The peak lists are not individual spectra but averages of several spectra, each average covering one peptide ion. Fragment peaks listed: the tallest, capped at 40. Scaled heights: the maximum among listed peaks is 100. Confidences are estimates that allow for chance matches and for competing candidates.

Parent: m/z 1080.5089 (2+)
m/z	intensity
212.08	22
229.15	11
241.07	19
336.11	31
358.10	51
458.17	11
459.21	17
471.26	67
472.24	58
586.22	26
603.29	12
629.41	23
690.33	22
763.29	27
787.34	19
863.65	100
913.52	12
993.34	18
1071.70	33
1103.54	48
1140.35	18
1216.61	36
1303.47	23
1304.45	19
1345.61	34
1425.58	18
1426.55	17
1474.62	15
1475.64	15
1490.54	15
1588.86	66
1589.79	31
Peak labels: y5 (459.21); y7 +GS (603.29); y8 +S (690.33); y12 (1103.54); y13 +L (1216.61); y14 +E (1345.61); y16 +GW (1588.86); y17^2 +H (863.65); b3 +GYD (336.11); b6 +VHG (629.41); b20^2 (993.34); y2-NH3 (229.15); y7-NH3 (586.22); a7 (787.34); prec-H2O^2 (1071.70); y16 isotope (1589.79)
Plausible peptides:
- GYDVHGWELGNELSGSGVGAR [0.99]
Modified residues: none
Molecular formula: C93H138N28O32
Bonds covered: 11 of 20
Residues the ladder does not order: G1-D3, G10-L13, G15-S16, G17-A20

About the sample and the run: The biological source of the sample is Zea mays. Fragmentation was done with HCD. The fragment scans are low resolution (about ±0.5 m/z).